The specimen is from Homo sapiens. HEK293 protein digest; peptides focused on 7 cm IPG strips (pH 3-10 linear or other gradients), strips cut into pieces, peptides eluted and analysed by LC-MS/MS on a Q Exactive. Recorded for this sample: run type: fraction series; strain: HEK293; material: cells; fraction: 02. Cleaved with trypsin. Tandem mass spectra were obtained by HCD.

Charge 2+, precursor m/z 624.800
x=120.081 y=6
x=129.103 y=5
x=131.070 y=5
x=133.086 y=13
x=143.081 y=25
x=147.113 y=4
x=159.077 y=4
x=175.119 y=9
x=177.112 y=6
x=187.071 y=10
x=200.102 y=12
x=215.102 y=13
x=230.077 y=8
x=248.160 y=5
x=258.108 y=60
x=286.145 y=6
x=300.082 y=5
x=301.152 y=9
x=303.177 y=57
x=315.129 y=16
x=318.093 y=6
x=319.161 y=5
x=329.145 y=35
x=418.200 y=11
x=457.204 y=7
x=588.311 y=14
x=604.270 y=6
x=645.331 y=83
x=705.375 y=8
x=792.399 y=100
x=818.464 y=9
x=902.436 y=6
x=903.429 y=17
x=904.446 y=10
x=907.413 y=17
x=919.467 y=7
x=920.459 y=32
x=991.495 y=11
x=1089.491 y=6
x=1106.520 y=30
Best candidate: [Carbamyl]-VDAQFGGIDQR [0.99]
Chemical formula: C52H81N17O19
Explained intensity: 81%
Cleavages seen: 9 of 10
From protein: Tyrosine--tRNA ligase, cytoplasmic (YARS1, P54577)
Taxon: Homo sapiens
Precursor neutral mass: 1247.585 Da
Order not fixed by the main ion series: G7-I8
Explained peaks:
* 120.081 = imm. F
* 143.081 = b1
* 159.077 = DA-CO internal
* 175.119 = y1
* 187.071 = DA internal
* 200.102 = AQ internal
* 258.108 = b2
* 286.145 = y5-NH3^2+
* 301.152 = a3
* 303.177 = y2
* 315.129 = DAQ internal
* 329.145 = b3
* 418.200 = y3
* 457.204 = b4
* 588.311 = y5
* 604.270 = b5
* 645.331 = y6
* 792.399 = y7
* 903.429 = y8-NH3
* 920.459 = y8
* 991.495 = y9
* 1089.491 = y10-NH3
* 1106.520 = y10